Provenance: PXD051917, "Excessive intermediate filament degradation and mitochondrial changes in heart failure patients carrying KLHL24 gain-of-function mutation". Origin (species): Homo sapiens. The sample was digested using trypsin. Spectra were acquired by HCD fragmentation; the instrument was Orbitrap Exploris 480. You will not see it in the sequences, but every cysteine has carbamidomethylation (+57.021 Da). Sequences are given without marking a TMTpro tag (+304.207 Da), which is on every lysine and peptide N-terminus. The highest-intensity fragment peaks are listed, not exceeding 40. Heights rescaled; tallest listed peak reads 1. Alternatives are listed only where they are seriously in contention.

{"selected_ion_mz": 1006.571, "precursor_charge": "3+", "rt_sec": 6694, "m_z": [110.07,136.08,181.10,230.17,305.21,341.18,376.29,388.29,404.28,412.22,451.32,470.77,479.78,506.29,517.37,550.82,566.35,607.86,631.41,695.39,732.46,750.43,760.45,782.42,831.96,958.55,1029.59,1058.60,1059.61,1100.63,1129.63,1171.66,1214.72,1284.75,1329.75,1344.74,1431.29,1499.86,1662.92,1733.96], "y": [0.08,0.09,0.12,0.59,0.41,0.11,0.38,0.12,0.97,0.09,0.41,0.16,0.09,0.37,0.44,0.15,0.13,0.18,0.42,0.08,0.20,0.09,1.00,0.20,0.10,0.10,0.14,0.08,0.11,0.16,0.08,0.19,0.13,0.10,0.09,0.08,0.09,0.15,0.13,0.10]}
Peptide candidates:
1. VINEPTAAALAYGLDKSEDK, probability 0.99
Formula: C116[13C]21H224N26[15N]6O42; Calculated mass: 3016.6903 Da; Matched intensity: 77%; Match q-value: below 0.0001; From protein: Stress-70 protein, mitochondrial (HSPA9, P38646); Protein positions: 219-238; Observed mass: 3016.691 Da
What each peak is: 451.32 (y1), 566.35 (y2), 695.39 (y3), 782.42 (y4), 1214.72 (y5), 607.86 (y5(2+)), 1329.75 (y6), 1499.86 (y8), 750.43 (y8(2+)), 1662.92 (y9), 831.96 (y9(2+)), 1733.96 (y10), 1129.63 (y16(2+)), 404.28 (b1), 517.37 (b2), 631.41 (b3), 760.45 (b4), 958.55 (b6), 1029.59 (b7), 1100.63 (b8), 1171.66 (b9), 1284.75 (b10), 376.29 (a1), 732.46 (a4), 341.18 (int PTAA), 412.22 (int PTAAA), 136.08 (Y immonium), 305.21 (tag ion)